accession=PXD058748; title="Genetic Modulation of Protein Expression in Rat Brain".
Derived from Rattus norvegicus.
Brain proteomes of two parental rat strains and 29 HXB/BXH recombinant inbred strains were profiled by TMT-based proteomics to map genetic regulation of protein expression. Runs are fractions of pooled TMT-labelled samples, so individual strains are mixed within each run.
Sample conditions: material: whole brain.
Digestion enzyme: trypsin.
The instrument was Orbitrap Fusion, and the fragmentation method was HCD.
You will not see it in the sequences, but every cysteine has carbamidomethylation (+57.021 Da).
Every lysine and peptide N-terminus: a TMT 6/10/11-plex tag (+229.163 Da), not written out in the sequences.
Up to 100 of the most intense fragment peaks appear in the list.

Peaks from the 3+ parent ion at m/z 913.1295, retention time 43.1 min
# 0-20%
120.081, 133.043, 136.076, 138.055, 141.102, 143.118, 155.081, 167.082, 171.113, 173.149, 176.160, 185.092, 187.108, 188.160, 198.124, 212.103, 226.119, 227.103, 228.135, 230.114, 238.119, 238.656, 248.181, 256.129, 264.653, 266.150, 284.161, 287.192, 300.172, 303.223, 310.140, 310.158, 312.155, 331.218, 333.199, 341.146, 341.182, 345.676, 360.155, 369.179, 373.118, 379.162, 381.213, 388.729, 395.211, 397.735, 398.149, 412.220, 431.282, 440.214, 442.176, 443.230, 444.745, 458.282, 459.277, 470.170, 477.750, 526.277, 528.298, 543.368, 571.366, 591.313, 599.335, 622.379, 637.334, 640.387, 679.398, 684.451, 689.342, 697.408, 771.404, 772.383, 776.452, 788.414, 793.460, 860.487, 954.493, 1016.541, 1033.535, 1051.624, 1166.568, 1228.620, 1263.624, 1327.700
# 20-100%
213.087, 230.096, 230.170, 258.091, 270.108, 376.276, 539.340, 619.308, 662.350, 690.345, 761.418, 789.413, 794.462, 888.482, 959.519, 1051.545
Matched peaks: y1 +K = 376.276 | y2 +Y = 539.340 | y3 +T = 640.387 | y4 +G = 697.408 | y5 +P = 794.462 | y5^2 = 397.735 | y6 +C = 954.493 | y6^2 = 477.750 | y7 +P = 1051.545 | y7^2 = 526.277 | y8 +D = 1166.568 | y9 +P = 1263.624 | b1 +T = 331.218 | b2 +Q = 459.277 | b3 +C = 619.308 | b4 +A = 690.345 | b5 +V = 789.413 | b6 +V = 888.482 | b7 +A = 959.519 | b8 +G = 1016.541 | b10 +PD = 1228.620 | b11 +V = 1327.700 | y3-H2O = 622.379 | y4-H2O = 679.398 | y5-H2O = 776.452 | y5-H2O^2 = 388.729 | y7-H2O = 1033.535 | b5-H2O = 771.404 | b5-NH3 = 772.383 | a1 = 303.223 | a2 = 431.282 | a3 = 591.313 | a4 = 662.350 | a5 = 761.418 | a6 = 860.487 | int AV-CO = 143.118 | int GP = 155.081 | int AV = 171.113 | int PD-CO = 185.092 | int PD = 213.087 | int AGP = 226.119 | int VAG = 228.135 | int PC-CO = 230.096 | int PGT-H2O = 238.119 | int PGT = 256.129 | int PC = 258.091 | int GPD = 270.108 | int PDP = 310.140 | int PDV = 312.155 | int AGPD = 341.146 | int FPD = 360.155 | int GPDV = 369.179 | int DPC = 373.118 | int PDPC = 470.170 | imm F = 120.081 | imm C(cam) = 133.043 | imm Y = 136.076 | whole tag = 230.170
Peptide call: TQCAVVAGPDVFPDPCPGTYK (prob. 99%)
Modified residues: only the fixed ones
Elemental formula: C116[13C]8H191N27[15N]2O36S2
Calculated mass: 2736.3657 Da
Observed mass: 2736.367 Da